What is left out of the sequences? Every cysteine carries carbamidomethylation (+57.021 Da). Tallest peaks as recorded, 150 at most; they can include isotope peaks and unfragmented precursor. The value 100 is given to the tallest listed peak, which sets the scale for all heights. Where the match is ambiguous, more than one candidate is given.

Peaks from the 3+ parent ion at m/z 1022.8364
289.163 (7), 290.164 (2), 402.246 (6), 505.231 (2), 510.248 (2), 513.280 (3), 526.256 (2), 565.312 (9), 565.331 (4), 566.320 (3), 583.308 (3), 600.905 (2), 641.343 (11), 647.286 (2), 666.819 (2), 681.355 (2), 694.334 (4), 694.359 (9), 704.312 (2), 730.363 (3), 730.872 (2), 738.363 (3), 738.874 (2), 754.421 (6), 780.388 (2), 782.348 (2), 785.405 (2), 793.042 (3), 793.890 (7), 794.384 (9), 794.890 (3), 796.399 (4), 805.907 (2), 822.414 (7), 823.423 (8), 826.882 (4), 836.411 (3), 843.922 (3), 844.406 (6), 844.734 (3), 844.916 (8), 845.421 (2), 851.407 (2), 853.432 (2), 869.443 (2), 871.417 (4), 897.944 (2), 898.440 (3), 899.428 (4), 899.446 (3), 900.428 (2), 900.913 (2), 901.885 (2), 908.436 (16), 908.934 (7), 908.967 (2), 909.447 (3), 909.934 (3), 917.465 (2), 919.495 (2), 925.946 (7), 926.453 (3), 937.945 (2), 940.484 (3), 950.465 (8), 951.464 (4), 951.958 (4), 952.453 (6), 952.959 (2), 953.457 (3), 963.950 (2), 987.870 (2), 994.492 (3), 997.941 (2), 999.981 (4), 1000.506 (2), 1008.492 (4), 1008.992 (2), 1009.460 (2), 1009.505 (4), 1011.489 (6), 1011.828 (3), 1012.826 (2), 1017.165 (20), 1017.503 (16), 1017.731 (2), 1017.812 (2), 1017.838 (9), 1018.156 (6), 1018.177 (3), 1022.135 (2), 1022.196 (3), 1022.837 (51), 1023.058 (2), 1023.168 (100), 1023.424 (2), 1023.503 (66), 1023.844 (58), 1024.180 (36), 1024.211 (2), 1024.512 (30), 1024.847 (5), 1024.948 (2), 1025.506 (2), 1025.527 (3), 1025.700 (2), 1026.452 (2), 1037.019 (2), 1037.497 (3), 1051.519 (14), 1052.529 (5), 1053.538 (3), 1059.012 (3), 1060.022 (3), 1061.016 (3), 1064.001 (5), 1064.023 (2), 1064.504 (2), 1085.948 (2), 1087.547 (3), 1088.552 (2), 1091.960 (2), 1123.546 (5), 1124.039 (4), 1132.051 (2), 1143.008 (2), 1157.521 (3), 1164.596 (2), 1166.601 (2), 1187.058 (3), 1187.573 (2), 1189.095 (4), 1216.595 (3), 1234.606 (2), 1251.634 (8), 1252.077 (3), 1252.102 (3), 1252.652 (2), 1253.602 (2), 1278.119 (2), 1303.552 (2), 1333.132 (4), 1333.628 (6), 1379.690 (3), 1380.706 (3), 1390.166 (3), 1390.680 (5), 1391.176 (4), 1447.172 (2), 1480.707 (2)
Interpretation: NRLEQLDAFEGGQQTQSLTQQEYINR
Estimated confidence: confident, 99%
Modified residues: none
Molecular formula: C129H204N40O47
Calculated monoisotopic mass: 3065.4803 Da
Cleavages seen: 18 of 25
Measured neutral mass: 3065.487 Da
Marked peaks: 289.163 is y2, 290.164 is y2 M+1, 402.246 is y3, 513.280 is b4, 526.256 is y8(2+), 565.312 is y4, 566.320 is y4 M+1, 641.343 is b5, 681.355 is y11-18(2+), 694.359 is y5, 754.421 is b6, 793.890 is b14(2+), 794.384 is b14(2+) M+1, 794.890 is b14(2+) M+2, 796.399 is y13-17(2+), 822.414 is y6, 823.423 is y6 M+1, 844.406 is b15(2+), 869.443 is b7, 899.428 is b16-18(2+), 908.436 is b16(2+), 908.934 is b16(2+) M+1, 925.946 is y16(2+), 926.453 is y16(2+) M+1, 940.484 is b8, 950.465 is y7, 951.464 is y7 M+1, 999.981 is b18-17(2+), 1008.492 is b18(2+), 1008.992 is b18(2+) M+1, 1017.165 is precursor-17(3+), 1017.503 is precursor-17(3+) M+1, 1017.838 is precursor-17(3+) M+2, 1018.177 is precursor-17(3+) M+3, 1022.837 is precursor(3+), 1023.168 is precursor(3+) M+1, 1023.503 is precursor(3+) M+2, 1023.844 is precursor(3+) M+3, 1051.519 is y8, 1052.529 is y8 M+1, 1053.538 is y8 M+2, 1059.012 is b19(2+), 1064.001 is y18(2+), 1064.504 is y18(2+) M+1, 1087.547 is b9, 1088.552 is b9 M+1, 1164.596 is y9, 1187.058 is b21(2+), 1216.595 is b10, 1234.606 is y10-17, 1251.634 is y10, 1333.132 is b23(2+), 1333.628 is b23(2+) M+1, 1379.690 is y11, 1390.166 is y24-17(2+)

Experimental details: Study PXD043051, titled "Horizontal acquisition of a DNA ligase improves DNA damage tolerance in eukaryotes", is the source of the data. Sample: Adineta vaga. Sample conditions: material: whole animal soluble protein extract. The digestion used trypsin. The experiment used timsTOF Pro as its mass spectrometer.